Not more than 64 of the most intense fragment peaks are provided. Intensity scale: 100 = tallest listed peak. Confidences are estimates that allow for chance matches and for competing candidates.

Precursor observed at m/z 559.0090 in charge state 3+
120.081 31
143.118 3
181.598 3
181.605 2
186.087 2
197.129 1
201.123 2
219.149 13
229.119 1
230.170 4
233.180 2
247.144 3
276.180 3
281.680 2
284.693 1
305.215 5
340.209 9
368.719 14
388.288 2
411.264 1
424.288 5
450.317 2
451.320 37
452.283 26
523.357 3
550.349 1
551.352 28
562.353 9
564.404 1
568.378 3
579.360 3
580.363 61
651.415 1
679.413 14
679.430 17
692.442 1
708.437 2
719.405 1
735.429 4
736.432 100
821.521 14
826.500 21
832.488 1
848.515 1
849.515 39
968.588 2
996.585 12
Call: [TMTpro]-FVQGIFVEK[TMTpro]
Estimated confidence: 99%
Modified residues: a TMTpro tag on the N-terminus and a TMTpro tag on K9
Elemental formula: C68[13C]14H129N13[15N]4O19
Share of listed intensity explained: 88%
Bonds covered: 8 of 8
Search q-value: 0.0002
Measured neutral mass: 1674.005 Da
Stretches of unproven order: none
Explained peaks: 736.432 is b4, 580.363 is y2, 849.515 is b5, 451.320 is y1, 120.081 is imm. F, 551.352 is b2, 452.283 is b1, 826.500 is y4, 679.430 is y3, 821.521 is a5, 679.413 is b3, 219.149 is internal-FV-CO, 996.585 is b6, 562.353 is y2-H2O, 424.288 is a1, 305.215 is intact tag, 247.144 is internal-FV, 523.357 is a2, 281.680 is y2-H2O 2+, 968.588 is a6, 201.123 is internal-VE-CO, 708.437 is a4, 186.087 is internal-QG, 719.405 is b4-NH3, 229.119 is internal-VE, 832.488 is b5-NH3, 651.415 is a3

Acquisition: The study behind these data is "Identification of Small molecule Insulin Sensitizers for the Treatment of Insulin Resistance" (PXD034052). Sample organism: Mus musculus. Experimental condition: multiplex: pooled TMTpro-16plex channels of mixed experimental conditions. Proteins were cut into peptides with trypsin. The instrument was Orbitrap Eclipse, and the fragmentation method was HCD.